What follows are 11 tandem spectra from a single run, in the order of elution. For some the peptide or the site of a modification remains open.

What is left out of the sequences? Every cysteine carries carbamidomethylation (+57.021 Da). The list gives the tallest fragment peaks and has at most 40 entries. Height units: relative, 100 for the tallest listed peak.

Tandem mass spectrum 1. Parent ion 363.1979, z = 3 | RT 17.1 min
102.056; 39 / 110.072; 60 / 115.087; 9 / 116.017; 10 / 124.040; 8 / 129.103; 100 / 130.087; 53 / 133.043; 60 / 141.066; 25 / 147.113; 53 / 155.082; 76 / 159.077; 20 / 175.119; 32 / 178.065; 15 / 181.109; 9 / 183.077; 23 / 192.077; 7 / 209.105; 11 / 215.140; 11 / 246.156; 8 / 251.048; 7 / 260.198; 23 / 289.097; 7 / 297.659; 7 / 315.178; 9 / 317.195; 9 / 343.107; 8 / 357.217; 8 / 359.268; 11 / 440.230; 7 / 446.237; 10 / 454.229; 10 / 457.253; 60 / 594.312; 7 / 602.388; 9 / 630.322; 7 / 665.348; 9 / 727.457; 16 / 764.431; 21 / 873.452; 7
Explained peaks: {"147.11": "y1 +K", "260.20": "y2 +I", "359.27": "y3 +V", "129.10": "y1-H2O", "130.09": "y1-NH3", "102.06": "E immonium"}
Plausible peptides:
1. KDENQNVIK, 0.60
2. other, 0.40
Precursor neutral mass: 1086.572 Da

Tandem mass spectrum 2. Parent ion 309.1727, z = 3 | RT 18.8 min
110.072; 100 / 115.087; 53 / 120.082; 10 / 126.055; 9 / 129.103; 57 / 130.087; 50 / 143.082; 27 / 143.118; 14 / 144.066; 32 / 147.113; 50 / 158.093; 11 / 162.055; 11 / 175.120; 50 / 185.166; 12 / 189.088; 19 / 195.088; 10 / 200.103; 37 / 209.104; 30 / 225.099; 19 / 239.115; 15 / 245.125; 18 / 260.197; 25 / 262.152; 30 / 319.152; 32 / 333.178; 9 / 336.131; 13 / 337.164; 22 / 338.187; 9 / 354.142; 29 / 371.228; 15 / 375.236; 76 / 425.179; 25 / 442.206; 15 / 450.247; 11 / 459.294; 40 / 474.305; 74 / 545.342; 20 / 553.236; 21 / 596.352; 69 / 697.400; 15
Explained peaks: {"175.12": "y1 +R", "209.10": "b2 +HA", "337.16": "b3 +Q", "450.25": "b4 +I", "158.09": "y1-NH3", "319.15": "b3-H2O", "110.07": "H immonium", "120.08": "F immonium"}
Plausible peptides:
1. HAQIPGFR, 0.65
2. other, 0.35
Precursor neutral mass: 924.496 Da

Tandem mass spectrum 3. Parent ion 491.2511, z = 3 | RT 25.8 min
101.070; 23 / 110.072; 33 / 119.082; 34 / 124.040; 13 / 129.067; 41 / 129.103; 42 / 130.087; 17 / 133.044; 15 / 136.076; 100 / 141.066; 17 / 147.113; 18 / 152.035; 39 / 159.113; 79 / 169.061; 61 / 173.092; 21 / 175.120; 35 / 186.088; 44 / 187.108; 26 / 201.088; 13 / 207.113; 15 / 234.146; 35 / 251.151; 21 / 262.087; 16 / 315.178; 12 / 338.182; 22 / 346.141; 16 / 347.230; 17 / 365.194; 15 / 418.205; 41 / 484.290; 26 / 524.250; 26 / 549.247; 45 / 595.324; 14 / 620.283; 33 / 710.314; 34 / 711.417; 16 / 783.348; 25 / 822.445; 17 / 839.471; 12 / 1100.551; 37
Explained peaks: no ion series assigned
Plausible peptides: unassigned
Precursor neutral mass: 1470.731 Da

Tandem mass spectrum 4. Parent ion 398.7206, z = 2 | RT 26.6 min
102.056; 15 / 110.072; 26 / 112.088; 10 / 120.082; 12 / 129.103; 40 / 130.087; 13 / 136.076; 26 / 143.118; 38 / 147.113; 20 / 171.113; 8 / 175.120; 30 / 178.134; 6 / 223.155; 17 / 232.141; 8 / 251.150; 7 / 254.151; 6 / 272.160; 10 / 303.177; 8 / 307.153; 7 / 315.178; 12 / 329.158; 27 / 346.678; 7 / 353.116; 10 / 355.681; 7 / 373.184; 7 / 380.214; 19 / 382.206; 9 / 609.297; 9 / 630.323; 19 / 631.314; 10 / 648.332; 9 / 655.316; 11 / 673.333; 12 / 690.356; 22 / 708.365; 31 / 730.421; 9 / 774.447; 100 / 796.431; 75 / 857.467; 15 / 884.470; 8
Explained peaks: no ion series assigned
Plausible peptides: unassigned
Precursor neutral mass: 795.427 Da

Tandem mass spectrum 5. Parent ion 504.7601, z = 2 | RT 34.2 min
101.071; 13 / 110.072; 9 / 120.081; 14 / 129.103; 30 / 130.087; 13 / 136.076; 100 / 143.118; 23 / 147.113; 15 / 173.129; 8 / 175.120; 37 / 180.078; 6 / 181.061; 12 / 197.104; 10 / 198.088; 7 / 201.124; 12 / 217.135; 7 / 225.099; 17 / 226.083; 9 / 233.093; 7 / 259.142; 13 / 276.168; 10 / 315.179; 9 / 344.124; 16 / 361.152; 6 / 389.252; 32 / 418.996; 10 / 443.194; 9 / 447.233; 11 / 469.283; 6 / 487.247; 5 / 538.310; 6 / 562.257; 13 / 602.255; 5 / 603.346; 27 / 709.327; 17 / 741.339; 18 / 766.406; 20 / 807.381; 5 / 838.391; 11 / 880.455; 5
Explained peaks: {"175.12": "y1 +R", "276.17": "y2 +T", "389.25": "y3 +I", "603.35": "y5 +VD", "766.41": "y6 +Y", "880.46": "y7 +N", "259.14": "y2-NH3", "487.25": "y4-NH3", "225.10": "b2-H2O", "226.08": "b2-NH3", "602.26": "b5-H2O", "101.07": "a1", "136.08": "Y immonium"}
Plausible peptides:
1. QNYVDITR, 0.95
Theoretical neutral mass: 1007.5036 Da; Error: +2.0 ppm; Explained intensity: 49%; Precursor neutral mass: 1007.506 Da

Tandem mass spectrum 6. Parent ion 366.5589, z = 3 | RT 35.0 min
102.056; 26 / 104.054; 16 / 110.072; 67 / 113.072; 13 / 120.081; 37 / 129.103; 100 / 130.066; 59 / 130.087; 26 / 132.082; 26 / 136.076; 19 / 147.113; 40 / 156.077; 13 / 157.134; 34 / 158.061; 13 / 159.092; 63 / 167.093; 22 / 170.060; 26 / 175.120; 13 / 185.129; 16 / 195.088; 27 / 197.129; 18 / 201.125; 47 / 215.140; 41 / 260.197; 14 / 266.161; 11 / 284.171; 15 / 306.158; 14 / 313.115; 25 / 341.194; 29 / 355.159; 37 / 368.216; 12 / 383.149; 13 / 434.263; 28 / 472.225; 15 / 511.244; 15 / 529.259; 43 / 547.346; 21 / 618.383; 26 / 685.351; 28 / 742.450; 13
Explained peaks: {"147.11": "y1 +K", "742.45": "y6", "129.10": "y1-H2O", "130.09": "y1-NH3", "215.14": "a2", "102.06": "E immonium"}
Plausible peptides:
1. IEIPEQLKK, 0.40
2. other, 0.60
Precursor neutral mass: 1096.655 Da

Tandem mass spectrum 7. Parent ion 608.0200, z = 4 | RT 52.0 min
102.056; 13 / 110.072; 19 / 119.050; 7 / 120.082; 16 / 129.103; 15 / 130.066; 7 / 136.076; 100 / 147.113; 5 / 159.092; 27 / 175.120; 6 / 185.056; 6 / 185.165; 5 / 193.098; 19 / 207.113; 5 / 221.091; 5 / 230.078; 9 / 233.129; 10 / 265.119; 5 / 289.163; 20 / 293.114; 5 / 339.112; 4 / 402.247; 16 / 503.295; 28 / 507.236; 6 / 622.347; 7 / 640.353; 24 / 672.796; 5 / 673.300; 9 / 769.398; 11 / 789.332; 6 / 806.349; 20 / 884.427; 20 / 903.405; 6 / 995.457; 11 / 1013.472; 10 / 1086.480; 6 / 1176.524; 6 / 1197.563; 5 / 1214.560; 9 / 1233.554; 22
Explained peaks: no ion series assigned
Plausible peptides: none found
Precursor neutral mass: 2428.051 Da
Several fragments fit a peptide of similar m/z: DNWKFDPYEGYEDEHTIGGR, charge 4, m/z 607.77; its peaks: y1 175.12, b2 230.08, y3 289.16, y4 402.25, y5 503.30, y6 640.35, y7 769.40, b6 806.35, y8 884.43, b7 903.41, y10 1176.52, y11 1233.55

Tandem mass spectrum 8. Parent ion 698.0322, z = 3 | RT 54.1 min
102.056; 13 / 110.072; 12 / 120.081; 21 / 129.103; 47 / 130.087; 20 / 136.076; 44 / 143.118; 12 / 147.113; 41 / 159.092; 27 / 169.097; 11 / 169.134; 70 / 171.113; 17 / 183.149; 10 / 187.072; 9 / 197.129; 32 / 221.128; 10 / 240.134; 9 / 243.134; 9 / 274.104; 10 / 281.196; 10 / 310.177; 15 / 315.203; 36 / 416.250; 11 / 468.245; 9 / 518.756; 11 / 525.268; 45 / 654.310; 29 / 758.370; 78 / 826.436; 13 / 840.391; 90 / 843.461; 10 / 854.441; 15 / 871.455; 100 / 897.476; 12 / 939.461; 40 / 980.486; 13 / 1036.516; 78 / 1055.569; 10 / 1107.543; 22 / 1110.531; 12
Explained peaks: no ion series assigned
Plausible peptides: no confident match
Precursor neutral mass: 2091.075 Da
Several fragments fit a peptide of similar m/z: KEQVSGELLAPVWEGGTYK, charge 3, m/z 697.70; its peaks: y1 147.11, y2 310.18, y4 468.25, y5 525.27, y6 654.31, b7 758.37, y7 840.39, b8 871.46, y8 939.46, y9 1036.52, b10 1055.57, y10 1107.54

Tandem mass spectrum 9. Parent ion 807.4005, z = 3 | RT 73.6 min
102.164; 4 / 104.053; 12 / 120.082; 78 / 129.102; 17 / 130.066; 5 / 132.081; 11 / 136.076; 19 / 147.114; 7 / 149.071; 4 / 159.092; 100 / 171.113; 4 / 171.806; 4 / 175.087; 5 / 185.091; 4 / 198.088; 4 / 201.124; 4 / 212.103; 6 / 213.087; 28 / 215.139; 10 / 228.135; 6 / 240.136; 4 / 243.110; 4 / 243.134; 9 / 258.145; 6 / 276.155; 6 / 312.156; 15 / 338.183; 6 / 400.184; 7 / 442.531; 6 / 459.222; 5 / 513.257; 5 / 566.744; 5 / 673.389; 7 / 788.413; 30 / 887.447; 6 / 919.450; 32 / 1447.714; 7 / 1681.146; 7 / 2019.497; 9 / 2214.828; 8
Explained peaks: no ion series assigned
Plausible peptides: no confident match
Precursor neutral mass: 2419.180 Da

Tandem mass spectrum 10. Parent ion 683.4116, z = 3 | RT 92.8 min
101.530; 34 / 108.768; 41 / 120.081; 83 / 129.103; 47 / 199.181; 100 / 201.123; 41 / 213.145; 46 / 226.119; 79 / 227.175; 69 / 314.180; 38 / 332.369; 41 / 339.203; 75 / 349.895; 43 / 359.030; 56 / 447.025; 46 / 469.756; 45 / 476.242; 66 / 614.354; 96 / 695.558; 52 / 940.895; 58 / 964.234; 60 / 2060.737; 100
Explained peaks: no ion series assigned
Plausible peptides: no reliable match
Precursor neutral mass: 2047.213 Da

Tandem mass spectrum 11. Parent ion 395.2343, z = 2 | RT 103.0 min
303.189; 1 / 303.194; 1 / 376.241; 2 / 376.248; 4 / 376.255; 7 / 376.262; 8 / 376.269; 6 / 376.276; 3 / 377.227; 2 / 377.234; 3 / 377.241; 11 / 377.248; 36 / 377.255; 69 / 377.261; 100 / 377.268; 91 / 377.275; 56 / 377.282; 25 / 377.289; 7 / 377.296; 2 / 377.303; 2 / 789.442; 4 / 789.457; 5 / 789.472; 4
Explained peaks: no ion series assigned
Plausible peptides: none found
Precursor neutral mass: 788.454 Da

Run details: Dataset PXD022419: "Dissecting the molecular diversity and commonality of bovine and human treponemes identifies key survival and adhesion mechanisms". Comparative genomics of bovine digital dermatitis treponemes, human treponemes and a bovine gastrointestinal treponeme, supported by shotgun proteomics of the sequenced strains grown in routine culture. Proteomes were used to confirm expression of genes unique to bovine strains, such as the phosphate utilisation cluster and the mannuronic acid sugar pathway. Experimental condition: material: cell pellet. The digest was prepared with trypsin. Analysis was carried out on Q Exactive.